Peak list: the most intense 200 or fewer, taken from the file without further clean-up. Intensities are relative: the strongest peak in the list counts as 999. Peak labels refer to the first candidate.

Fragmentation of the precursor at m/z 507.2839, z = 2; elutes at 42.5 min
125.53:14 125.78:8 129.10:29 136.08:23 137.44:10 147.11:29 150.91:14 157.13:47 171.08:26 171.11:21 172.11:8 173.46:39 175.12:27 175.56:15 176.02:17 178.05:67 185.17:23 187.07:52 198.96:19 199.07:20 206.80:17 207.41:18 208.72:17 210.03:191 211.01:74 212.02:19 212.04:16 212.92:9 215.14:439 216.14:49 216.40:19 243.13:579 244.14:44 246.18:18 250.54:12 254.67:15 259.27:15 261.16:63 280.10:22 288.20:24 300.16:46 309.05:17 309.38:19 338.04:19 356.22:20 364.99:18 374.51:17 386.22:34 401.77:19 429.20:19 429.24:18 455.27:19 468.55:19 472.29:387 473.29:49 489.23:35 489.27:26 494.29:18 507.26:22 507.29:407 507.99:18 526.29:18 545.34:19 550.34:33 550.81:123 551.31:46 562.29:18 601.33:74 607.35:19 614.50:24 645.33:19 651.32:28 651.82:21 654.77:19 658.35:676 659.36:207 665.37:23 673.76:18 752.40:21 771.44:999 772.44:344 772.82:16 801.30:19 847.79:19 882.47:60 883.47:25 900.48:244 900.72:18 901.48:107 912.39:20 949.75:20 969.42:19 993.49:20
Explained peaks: 175.12: y1, 472.29: y4, 601.33: y5, 658.35: y6, 771.44: y7, 386.22: y7(2+), 900.48: y8, 243.13: b2, 356.22: b3, 882.47: y8-H2O, 215.14: a2, 171.11: int(IG), 187.07: int(GE), 300.16: int(EIG), 429.20: int(EIGE), 216.14: a2 13C, 244.14: b2 13C, 473.29: y4 13C, 659.36: y6 13C, 772.44: y7 13C, 883.47: y8-H2O 13C, 901.48: y8 13C
Assignment: IEIGEPTVR (confidence 99%)
PTMs: none | Elemental formula: C44H76N12O15 | Monoisotopic mass: 1012.5553 Da | Observed mass: 1012.553 Da

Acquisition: Species: Dehalococcoides mccartyi CBDB1. Experimental condition: strain: CBDB1; material: cells; medium: carbonate-buffered synthetic medium with acetate, hydrogen and 1,2,3-trichlorobenzene. The digestion used trypsin.